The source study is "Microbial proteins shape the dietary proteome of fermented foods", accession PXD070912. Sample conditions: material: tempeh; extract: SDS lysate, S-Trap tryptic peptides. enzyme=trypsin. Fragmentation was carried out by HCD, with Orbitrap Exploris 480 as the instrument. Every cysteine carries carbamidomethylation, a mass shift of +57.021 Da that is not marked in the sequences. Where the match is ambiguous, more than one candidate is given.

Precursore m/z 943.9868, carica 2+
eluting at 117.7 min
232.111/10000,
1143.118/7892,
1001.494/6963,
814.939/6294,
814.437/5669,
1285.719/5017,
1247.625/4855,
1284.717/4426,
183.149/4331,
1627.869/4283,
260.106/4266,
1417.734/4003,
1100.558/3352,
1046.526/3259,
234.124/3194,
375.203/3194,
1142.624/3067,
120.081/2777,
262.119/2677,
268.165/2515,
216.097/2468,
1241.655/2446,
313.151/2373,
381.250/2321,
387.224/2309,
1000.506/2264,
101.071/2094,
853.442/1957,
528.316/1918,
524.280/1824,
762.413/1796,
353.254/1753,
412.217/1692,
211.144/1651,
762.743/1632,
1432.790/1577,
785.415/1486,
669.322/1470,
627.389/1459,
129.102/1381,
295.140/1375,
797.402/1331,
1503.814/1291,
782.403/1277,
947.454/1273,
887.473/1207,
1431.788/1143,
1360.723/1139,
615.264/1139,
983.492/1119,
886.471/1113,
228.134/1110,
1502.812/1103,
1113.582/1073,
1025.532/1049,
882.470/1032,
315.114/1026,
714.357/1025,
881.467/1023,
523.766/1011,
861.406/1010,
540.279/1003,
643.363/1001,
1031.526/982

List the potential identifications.
CVPIGLFVGFCIHPTGL
Est. probability: 98%

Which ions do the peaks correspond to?
y4 at 387.224, y5 at 524.280, y7 at 797.402, y9 at 1001.494, y10 at 1100.558, y11 at 1247.625, y12 at 1360.723, y13 at 1417.734, y15 at 1627.869, y15++ at 814.437, b2 at 260.106, a2 at 232.111, internal PIG at 268.165, internal PIGL at 381.250, internal PIGLF at 528.316, internal PIGLFV at 627.389, Imm-F at 120.081, y15++ isotope at 814.939

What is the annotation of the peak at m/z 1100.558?
Identity of m/z 1100.558: y10 - the last 10 residues (VGFCIHPTGL), charge 1+.

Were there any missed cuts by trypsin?
No missed cleavages.